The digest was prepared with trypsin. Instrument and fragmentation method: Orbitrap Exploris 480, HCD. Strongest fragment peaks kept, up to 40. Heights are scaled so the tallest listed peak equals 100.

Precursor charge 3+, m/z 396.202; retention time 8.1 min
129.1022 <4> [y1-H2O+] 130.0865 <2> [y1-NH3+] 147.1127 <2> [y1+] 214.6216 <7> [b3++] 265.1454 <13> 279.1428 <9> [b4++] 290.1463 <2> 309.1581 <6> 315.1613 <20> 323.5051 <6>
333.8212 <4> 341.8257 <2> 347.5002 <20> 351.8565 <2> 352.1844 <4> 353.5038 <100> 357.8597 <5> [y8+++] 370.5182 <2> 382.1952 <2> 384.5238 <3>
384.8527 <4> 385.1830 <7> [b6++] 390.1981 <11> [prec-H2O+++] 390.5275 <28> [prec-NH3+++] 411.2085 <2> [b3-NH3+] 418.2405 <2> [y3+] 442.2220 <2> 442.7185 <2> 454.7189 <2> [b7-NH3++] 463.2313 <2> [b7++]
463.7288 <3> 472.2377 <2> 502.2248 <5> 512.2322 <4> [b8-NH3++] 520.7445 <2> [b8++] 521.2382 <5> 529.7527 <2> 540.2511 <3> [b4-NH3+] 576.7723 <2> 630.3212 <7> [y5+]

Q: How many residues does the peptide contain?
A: 9 residues.

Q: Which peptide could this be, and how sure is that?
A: DRREPDRDK
Certainty: secure